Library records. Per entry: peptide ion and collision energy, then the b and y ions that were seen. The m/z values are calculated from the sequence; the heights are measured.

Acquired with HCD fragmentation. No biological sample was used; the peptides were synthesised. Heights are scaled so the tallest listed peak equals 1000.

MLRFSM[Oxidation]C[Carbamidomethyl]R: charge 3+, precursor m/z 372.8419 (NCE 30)
```text
• 175.119	274 y(1)
• 201.120	22 b(3)^2
• 245.132	32 b(2)
• 335.150	224 y(2)
• 358.646	9 y(5)^2
• 401.233	64 b(3)
• 436.697	332 y(6)^2
• 482.185	57 y(3)
• 493.239	1000 y(7)^2
• 548.301	13 b(4)
• 569.217	58 y(4)
• 635.333	13 b(5)
• 716.285	72 y(5)
```

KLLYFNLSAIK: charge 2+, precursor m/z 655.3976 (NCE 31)
```text
• 147.113	567 y(1)
• 242.186	311 b(2)
• 260.197	274 y(2)
• 331.234	113 y(3)
• 355.270	211 b(3)
• 418.266	168 y(4)
• 518.334	100 b(4)
• 531.350	78 y(5)
• 645.393	180 y(6)
• 792.461	443 y(7)
• 892.529	79 b(7)
• 955.525	695 y(8)
• 1050.598	251 b(9)
• 1068.609	1000 y(9)
• 1163.682	133 b(10)
• 1181.693	454 y(10)
```

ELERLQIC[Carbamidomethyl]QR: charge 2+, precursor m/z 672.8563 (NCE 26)
```text
• 175.119	376 y(1)
• 463.208	109 y(3)
• 487.272	689 y(7)^2
• 528.278	84 b(4)
• 608.335	1000 y(9)^2
• 704.351	201 y(5)
• 769.420	87 b(6)
• 817.435	294 y(6)
• 882.504	227 b(7)
• 1042.535	96 b(8)
• 1170.594	256 b(9)
```

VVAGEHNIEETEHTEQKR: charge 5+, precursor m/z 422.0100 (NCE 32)
```text
• 175.119	636 y(1)
• 199.144	313 b(2)
• 303.214	122 y(2)
• 331.185	64 y(5)^2
• 399.714	727 y(6)^2
• 431.272	250 y(3)
• 464.236	130 y(7)^2
• 514.760	460 y(8)^2
• 550.933	493 y(13)^3
• 560.315	457 y(4)
• 579.281	500 y(9)^2
• 593.947	59 y(14)^3
• 601.943	119 b(16)^3
• 612.954	492 y(15)^3
• 636.633	408 y(16)^3
• 643.802	463 y(10)^2
• 661.363	1000 y(5)
• 700.344	197 y(11)^2
• 757.366	392 y(12)^2
• 798.422	522 y(6)
• 825.895	92 y(13)^2
• 927.464	128 y(7)
• 1028.512	84 y(8)
```

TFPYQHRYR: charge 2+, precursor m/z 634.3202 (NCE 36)
```text
• 175.119	274 y(1)
• 249.123	102 b(2)
• 338.182	64 y(2)
• 510.262	1000 y(7)^2
• 583.796	92 y(8)^2
• 1019.517	388 y(7)
```

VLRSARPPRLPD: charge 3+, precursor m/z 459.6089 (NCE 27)
```text
• 134.045	69 y(1)
• 213.160	63 b(2)
• 231.098	393 y(2)
• 342.219	1000 b(6)^2
• 344.182	61 y(3)
• 347.698	211 y(6)^2
• 461.267	42 y(8)^2
• 504.783	210 y(9)^2
• 517.323	65 b(9)^2
• 573.865	65 b(10)^2
• 582.833	29 y(10)^2
• 597.336	72 y(5)
• 694.388	470 y(6)
```

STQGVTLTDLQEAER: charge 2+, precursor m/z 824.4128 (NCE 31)
```text
• 175.119	83 y(1)
• 189.087	46 b(2)
• 304.162	35 y(2)
• 317.146	50 b(3)
• 374.167	285 b(4)
• 375.199	78 y(3)
• 473.235	91 b(5)
• 504.241	84 y(4)
• 574.283	29 b(6)
• 588.299	6 y(10)^2
• 632.300	101 y(5)
• 687.367	10 b(7)
• 730.373	28 y(13)^2
• 745.384	231 y(6)
• 860.411	237 y(7)
• 961.458	572 y(8)
• 1074.543	320 y(9)
• 1175.590	1000 y(10)
• 1274.659	93 y(11)
• 1331.680	286 y(12)
• 1459.739	16 y(13)
```

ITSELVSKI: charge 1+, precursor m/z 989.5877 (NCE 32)
```text
• 215.139	138 b(2)
• 260.197	147 y(2)
• 302.171	62 b(3)
• 347.229	368 y(3)
• 431.214	1000 b(4)
• 446.297	279 y(4)
• 544.298	419 b(5)
• 559.381	129 y(5)
• 643.366	236 b(6)
• 688.424	45 y(6)
• 730.398	93 b(7)
• 775.456	89 y(7)
• 858.493	91 b(8)
• 876.504	111 y(8)
```